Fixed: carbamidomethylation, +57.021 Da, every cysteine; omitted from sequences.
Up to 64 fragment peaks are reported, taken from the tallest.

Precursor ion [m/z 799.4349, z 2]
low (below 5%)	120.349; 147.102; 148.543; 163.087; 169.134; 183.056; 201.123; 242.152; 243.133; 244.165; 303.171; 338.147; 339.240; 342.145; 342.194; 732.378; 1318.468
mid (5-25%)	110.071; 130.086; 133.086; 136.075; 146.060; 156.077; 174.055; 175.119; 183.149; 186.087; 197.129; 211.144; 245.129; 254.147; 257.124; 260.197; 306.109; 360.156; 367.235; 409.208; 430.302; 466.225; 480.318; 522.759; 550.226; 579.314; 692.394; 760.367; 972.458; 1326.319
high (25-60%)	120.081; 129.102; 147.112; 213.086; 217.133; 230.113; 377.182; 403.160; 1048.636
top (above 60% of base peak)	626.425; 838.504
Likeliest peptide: FPDW[Trp->Kynurenin]PIPDPVGLLK 90%
Molecular formula: C78H116N16O20 | Calculated monoisotopic mass: 1596.8552 Da | Share of listed intensity explained: 66%
Fragment matches:
| m/z | ion |
|---|---|
| 147.11 | y1 |
| 260.20 | y2 |
| 430.30 | y4 |
| 626.43 | y6 |
| 838.50 | y8 |
| 1048.64 | y10 |
| 245.13 | b2 |
| 360.16 | b3 |
| 550.23 | b4 |
| 760.37 | b6 |
| 129.10 | y1-H2O |
| 130.09 | y1-NH3 |
| 342.15 | b3-H2O |
| 217.13 | a2 |
| 169.13 | internal PV-CO |
| 183.15 | internal PI-CO |
| 197.13 | internal PV |
| 211.14 | internal PI |
| 213.09 | internal PD |
| 306.11 | internal DW[Trp->Kynurenin] |
| 367.24 | internal PVGL |
| 403.16 | internal PDW[Trp->Kynurenin] |
| 409.21 | internal PDPV |
| 480.32 | internal PVGLL |
| 579.31 | internal PDPVGL |
| 120.08 | immonium F |

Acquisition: Species in the dataset: Spodoptera frugiperda and Trichoplusia ni. Experimental condition: strain: Sf21; material: cells; extract: tryptic peptides, high pH reversed-phase prefractionated; method: MaxQuant Andromeda peak list, HCD FTMS. The enzyme used for digestion was trypsin. Note that fragments of known charge are reported as if singly charged.